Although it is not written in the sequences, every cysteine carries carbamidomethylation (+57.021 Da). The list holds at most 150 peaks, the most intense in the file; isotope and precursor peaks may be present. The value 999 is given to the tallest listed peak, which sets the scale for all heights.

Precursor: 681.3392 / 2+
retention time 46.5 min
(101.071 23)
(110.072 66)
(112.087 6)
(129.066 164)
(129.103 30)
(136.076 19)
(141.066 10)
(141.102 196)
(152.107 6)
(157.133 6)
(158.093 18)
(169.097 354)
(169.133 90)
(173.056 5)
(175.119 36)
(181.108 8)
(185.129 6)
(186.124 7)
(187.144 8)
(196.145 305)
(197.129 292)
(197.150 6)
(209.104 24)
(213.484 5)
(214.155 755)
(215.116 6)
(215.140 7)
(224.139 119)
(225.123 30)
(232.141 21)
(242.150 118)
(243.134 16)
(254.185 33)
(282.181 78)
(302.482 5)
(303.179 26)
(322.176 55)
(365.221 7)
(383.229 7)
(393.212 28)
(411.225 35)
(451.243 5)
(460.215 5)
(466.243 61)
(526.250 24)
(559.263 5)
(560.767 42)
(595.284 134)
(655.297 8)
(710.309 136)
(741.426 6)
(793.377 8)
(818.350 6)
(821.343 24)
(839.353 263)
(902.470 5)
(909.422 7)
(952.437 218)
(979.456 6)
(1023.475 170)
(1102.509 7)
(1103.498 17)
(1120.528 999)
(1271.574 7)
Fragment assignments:
mz,ion
175.12,y1
232.14,y2
303.18,y3
466.24,y4
595.28,y5
710.31,y6
839.35,y7
952.44,y8
1023.48,y9
1120.53,y10
560.77,y10++
242.15,b2
158.09,y1-NH3
215.12,y2-NH3
821.34,y7-H2O
1102.51,y10-H2O
1103.50,y10-NH3
224.14,b2-H2O
225.12,b2-NH3
322.18,b3-NH3
393.21,b4-NH3
101.07,a1
214.16,a2
129.07,AG internal
141.10,PA-CO internal
157.13,AI-CO internal
169.10,PA internal
185.13,AI internal
215.14,IE-CO internal
243.13,IE internal
282.18,IPA internal
411.23,PAIE internal
526.25,PAIED internal
655.30,PAIEDE internal
112.09,immonium R-NH3
136.08,immonium Y
Candidate: QIPAIEDEYAGR
Reliability: 99%
Also possible: nothing close
Chemical formula: C59H92N16O21; Calculated mass: 1360.6623 Da; Precursor mass error: +1.1 ppm; Matched intensity: 81%; Bond coverage: 10 of 11; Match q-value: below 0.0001; Precursor neutral mass: 1360.664 Da

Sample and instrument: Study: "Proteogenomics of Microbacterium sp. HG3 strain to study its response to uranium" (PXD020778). Taxonomy: Microbacterium sp. Proteolysis: trypsin. The mass spectrometer used for acquisition was Q Exactive HF.